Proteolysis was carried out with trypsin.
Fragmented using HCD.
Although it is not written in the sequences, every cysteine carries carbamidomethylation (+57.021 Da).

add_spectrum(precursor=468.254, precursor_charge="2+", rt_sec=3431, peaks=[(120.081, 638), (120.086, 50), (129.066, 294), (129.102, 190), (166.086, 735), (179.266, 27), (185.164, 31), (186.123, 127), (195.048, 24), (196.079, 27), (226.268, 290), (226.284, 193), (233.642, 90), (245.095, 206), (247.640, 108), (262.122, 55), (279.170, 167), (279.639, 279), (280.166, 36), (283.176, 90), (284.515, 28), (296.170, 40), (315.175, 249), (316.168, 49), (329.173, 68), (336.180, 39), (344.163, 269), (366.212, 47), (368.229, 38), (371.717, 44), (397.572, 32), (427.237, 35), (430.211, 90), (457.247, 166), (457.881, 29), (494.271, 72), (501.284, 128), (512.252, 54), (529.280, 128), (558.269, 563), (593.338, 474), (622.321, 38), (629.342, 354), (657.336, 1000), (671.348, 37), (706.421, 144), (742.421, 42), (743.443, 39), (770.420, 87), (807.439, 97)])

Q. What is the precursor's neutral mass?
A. Take the m/z, subtract 1.00728, multiply what remains by 2, and you get 934.493 Da.

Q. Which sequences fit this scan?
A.
1) GAGKPM[Oxidation]VLF: fairly confident, 95%

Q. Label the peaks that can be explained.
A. {"immonium F": 120.081, "b2": 129.066, "y1": 166.086, "internal GK": 186.123, "internal PM[Oxidation]": 245.095, "y2": 279.170, "b6^2": 279.639, "internal GKP": 283.176, "b4-18": 296.170, "b7^2": 329.173, "internal PM[Oxidation]V": 344.163, "internal GKPM[Oxidation]": 430.211, "internal PM[Oxidation]VL": 457.247, "b6-64": 494.271, "b6": 558.269, "b7-64": 593.338, "y5": 622.321, "a7": 629.342, "b7": 657.336, "b8-64": 706.421, "a8": 742.421, "y7-64": 743.443, "b8": 770.420, "y7": 807.439}